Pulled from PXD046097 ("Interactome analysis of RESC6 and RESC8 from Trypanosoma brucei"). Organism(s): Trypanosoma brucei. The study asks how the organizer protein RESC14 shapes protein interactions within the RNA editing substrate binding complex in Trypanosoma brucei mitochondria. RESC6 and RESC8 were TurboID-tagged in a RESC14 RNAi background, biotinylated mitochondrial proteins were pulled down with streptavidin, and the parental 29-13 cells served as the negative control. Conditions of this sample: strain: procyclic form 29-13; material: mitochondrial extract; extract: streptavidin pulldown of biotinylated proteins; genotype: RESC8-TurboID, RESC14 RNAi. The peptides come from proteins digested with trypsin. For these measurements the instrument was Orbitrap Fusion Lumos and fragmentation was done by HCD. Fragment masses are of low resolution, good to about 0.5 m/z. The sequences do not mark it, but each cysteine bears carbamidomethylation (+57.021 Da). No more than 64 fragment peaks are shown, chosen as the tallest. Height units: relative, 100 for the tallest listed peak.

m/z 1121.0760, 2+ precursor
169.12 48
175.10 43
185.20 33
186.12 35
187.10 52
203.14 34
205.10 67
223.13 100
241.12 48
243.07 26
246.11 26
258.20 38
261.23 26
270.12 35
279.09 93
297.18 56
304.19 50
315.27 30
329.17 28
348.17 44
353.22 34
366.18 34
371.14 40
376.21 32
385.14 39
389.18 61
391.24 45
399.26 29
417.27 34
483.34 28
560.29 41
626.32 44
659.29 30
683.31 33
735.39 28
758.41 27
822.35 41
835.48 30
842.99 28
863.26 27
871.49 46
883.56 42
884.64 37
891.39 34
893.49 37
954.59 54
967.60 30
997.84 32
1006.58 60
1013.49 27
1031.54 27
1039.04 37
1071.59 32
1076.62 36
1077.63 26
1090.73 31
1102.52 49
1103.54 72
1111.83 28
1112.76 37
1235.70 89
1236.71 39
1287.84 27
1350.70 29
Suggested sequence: VFGISSGKDDPAIATGVSYTQK
Confidence: 99%
Modifications: none
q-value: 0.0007
From protein: Choline dehydrogenase, putative (Tb10.70.7840, Q38CJ1)
Species: Trypanosoma brucei
Order not fixed by the main ion series: F2-G3, S5-D9, A12-I13, T15-V17, S18-Y19, T20-K22
Marked peaks:
* 1235.70 = y12
* 1103.54 = b11
* 1006.58 = b10
* 954.59 = y9
* 304.19 = b3
* 626.32 = y5
* 883.56 = y8
* 1236.71 = y12 iso1
* 891.39 = b9
* 417.27 = b4
* 376.21 = y3
* 1071.59 = y21++
* 1350.70 = y13
* 399.26 = b4-H2O
* 842.99 = b18-H2O++
* 1287.84 = b13
* 758.41 = b8-H2O